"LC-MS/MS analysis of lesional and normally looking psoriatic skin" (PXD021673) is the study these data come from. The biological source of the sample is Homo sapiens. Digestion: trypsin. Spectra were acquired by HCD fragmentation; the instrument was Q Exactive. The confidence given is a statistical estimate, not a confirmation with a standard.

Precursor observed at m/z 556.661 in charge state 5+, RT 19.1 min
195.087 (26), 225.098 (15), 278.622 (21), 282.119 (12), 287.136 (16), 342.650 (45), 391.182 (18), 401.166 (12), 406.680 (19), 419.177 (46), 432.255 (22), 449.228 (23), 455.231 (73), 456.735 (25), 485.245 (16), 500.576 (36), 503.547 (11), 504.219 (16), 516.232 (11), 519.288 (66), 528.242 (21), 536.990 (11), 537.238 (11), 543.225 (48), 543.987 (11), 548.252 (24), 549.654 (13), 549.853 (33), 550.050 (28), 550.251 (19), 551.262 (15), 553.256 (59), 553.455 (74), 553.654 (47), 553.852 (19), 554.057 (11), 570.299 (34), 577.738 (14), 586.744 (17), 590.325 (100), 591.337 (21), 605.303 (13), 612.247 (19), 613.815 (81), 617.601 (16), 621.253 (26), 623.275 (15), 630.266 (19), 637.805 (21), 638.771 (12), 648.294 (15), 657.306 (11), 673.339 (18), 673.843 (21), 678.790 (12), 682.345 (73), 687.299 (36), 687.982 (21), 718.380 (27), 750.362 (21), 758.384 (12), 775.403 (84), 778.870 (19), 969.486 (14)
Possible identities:
#1 HGSHHQQSADSSR[Deamidated]HSGIGHGQASSAVR (fairly high)
Theoretical neutral mass: 2778.2679 Da; Explained intensity: 71%; Backbone bonds with an ion: 19 of 26; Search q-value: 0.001; Organism: Homo sapiens; Precursor neutral mass: 2778.269 Da; Order taken from the database: H1-G2, S8-D10, G16-I17, S24-R27
Labelled peaks: {"y6": 590.325, "y8": 775.403, "y13^2": 613.815, "prec-NH3^5 iso1": 553.455, "y14^2": 682.345, "y14^3": 455.231, "y5": 519.288, "prec-NH3^5": 553.256, "b10^2": 543.225, "prec-NH3^5 iso2": 553.654, "b4": 419.177, "b6^2": 342.650, "y12^2": 570.299, "y7": 718.380, "b2": 195.087, "b12-H2O^2": 621.253, "y9^2": 456.735, "y4": 432.255, "b5^2": 278.622, "y14-H2O^2 iso1": 673.843, "b7^2": 406.680, "b12^2": 630.266, "prec-NH3^5 iso3": 553.852, "y14-H2O^2": 673.339, "a4": 391.182, "b11^2": 586.744, "y10^2": 485.245, "int QSA": 287.136, "b18^3": 623.275, "int SH": 225.098, "y10": 969.486, "b11-H2O^2": 577.738, "y13-NH3^2": 605.303, "y8-NH3": 758.384, "b4-H2O": 401.166, "b3": 282.119}